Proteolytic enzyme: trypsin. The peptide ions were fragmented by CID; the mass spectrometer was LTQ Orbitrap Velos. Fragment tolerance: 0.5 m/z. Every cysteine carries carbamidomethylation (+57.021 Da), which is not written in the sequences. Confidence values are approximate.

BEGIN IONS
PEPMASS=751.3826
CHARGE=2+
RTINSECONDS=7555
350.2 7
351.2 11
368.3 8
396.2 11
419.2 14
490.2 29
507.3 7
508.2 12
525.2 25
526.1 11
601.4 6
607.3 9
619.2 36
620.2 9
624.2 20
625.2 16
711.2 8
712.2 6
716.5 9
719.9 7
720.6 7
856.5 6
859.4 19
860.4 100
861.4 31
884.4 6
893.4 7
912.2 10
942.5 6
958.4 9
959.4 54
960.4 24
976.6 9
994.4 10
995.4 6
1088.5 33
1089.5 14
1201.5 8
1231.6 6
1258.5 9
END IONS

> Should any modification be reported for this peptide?
Yes, the peptide is modified: a heavy SILAC label on R13.

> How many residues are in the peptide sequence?
It has 13 residues.

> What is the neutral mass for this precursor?
The expression (m/z − 1.00728) × 2 evaluates to 1500.751 Da.

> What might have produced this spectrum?
ENGLEVLQEAFSR(+10) (very strong, 99%)

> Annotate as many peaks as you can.
396.2 b4-H2O+ | 419.2 y3+ | 490.2 y4+ | 525.2 b5-H2O+ | 619.2 y5+ | 620.2 y5+ M+1 | 624.2 b6-H2O+ | 860.4 y7+ | 861.4 y7+ M+1 | 942.5 y8-NH3+ | 959.4 y8+ | 960.4 y8+ M+1 | 994.4 b9-H2O+ | 1088.5 y9+ | 1089.5 y9+ M+1 | 1201.5 y10+ | 1258.5 y11+

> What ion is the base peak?
At m/z 860.4: y7+, corresponding to the last 7 residues (LQEAFSR), charge 1+.

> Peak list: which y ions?
y3, y4, y5, y7, y8, y9, y10 and y11.

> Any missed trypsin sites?
None.

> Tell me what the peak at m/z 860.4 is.
The peak at m/z 860.4 is y7+: the last 7 residues (LQEAFSR), charge 1+.